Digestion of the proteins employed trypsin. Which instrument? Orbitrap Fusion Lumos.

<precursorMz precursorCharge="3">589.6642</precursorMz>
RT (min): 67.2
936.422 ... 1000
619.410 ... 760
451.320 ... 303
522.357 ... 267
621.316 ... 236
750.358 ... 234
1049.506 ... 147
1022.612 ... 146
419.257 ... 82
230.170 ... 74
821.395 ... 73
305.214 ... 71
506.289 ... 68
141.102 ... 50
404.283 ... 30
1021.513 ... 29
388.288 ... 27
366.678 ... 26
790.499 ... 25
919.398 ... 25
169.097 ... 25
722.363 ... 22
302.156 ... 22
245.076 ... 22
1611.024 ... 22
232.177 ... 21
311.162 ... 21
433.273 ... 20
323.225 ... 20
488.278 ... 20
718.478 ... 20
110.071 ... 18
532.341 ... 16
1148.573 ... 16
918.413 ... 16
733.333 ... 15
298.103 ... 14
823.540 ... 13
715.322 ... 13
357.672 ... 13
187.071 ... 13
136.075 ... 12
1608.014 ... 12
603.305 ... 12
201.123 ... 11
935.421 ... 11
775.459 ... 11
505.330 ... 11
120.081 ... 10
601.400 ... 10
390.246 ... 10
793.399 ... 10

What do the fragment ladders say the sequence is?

The precursor has m/z 589.6642 and charge 3+, which gives a neutral mass of 1765.971 Da.

y ions: C-terminus first, starting mass water plus a proton (19.018):
y1 451.320: +432.302 = K(+304.21)
y2 522.357: +71.037 = A
y3 619.410: +97.053 = P
y4 718.478: +99.068 = V
Spacing between the final y ion and MH+: 1048.50 = a gap, not read here

We read the b series from the N-terminus, starting from a proton (1.007):
b1 419.257: +418.250 = N with the terminal +304.21
b2 506.289: +87.032 = S
b3 621.316: +115.027 = D
b4 750.358: +129.042 = E
b5 821.395: +71.037 = A
b6 936.422: +115.027 = D
b7 1049.506: +113.084 = L/I
b8 1148.573: +99.067 = V
(MH+ - H2O) less the final b ion: 600.39 = a gap, not read here

So the match is (tmtpro)-NSDEADLVPAK(tmtpro), and its mass works out to 1765.971 Da. The masses do not tell L from I, so that choice is not read from the ladders.

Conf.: confident
Marked peaks:
b6+: 936.42
y3+: 619.41
y1+: 451.32
y2+: 522.36
b3+: 621.32
b4+: 750.36
b7+: 1049.51
b1+: 419.26
b5+: 821.40
whole tag: 305.21
b2+: 506.29
internal PA-CO: 141.10
a7+: 1021.51
b6-NH3+: 919.40
internal PA: 169.10
a4+: 722.36
internal DE: 245.08
b2-H2O+: 488.28
y4+: 718.48
b8+: 1148.57
b6-H2O+: 918.41
b4-NH3+: 733.33
internal AD: 187.07
b3-H2O+: 603.31
y2-NH3+: 505.33
y3-H2O+: 601.40
a5+: 793.40